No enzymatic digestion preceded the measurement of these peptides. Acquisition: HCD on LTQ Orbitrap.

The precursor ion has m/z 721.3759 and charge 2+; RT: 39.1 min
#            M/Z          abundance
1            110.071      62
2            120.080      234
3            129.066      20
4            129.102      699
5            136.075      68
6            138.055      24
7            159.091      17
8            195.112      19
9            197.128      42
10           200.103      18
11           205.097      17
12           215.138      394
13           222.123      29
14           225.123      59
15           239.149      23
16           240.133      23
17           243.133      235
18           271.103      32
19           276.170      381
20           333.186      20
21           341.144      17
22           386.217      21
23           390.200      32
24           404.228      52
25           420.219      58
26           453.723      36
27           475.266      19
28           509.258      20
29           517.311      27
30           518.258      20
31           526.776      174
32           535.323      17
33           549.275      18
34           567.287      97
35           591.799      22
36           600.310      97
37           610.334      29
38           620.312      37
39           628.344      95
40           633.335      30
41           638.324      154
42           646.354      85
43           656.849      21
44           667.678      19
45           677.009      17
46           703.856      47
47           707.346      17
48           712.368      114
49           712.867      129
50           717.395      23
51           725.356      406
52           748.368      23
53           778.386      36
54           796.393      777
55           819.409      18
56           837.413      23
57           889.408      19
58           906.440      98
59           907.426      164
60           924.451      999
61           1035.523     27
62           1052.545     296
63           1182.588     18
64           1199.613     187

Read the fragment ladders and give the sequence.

Precursor (2+) at m/z 721.3759: neutral mass 1440.737 Da.

y series, C-terminal residue first, counted from water plus a proton (19.018):
y? 333.186: +314.168 = a mass that would fit K + W
y? 420.219: +87.033 = S
y? 567.287: +147.068 = F
y? 638.324: +71.037 = A
y? 725.356: +87.032 = S
y? 796.393: +71.037 = A
y? 924.451: +128.058 = Q
y? 1052.545: +128.094 = K
y? 1199.613: +147.068 = F
Taking the last y ion from MH+ leaves 242.13 = a mass that would fit E + L/I, or K + N

Start at 1.007 (a proton) and follow the b series from the N-terminus:
b2 243.133: +242.126 = a mass that would fit E + L/I, or K + N
b3 390.200: +147.067 = F
b5 646.354: +256.154 = a mass that would fit K + Q
b6 717.395: +71.041 = A

Reading, N- to C-terminus: <gap 242.126>FKQASAFS<gap 314.168> (unresolved stretches are given as masses).

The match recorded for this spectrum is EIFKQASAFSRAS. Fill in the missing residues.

- EI: calculated 242.127, observed 242.126
- RAS: calculated 314.170, observed 314.168
Whole peptide: calculated 1440.736 Da, measured 1440.737.

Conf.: 99%
Peak identities: {"333.186": "y3", "420.219": "y4", "567.287": "y5", "638.324": "y6", "725.356": "y7", "796.393": "y8", "924.451": "y9", "1052.545": "y10", "526.776": "y10^2+", "1199.613": "y11", "600.310": "y11^2+", "656.849": "y12^2+", "243.133": "b2", "390.200": "b3", "646.354": "b5", "717.395": "b6", "633.335": "b11^2+", "549.275": "y5-18", "620.312": "y6-18", "707.346": "y7-18", "778.386": "y8-18", "906.440": "y9-18", "907.426": "y9-17", "453.723": "y9-18^2+", "1035.523": "y10-17", "518.258": "y10-17^2+", "1182.588": "y11-17", "591.799": "y11-17^2+", "225.123": "b2-18", "628.344": "b5-18", "215.138": "a2", "712.368": "prec-18^2+", "200.103": "int QA", "276.170": "int FK", "404.228": "int FKQ", "475.266": "int FKQA", "517.311": "int IFKQ", "120.080": "imm. F", "712.867": "prec-18^2+ M+1"}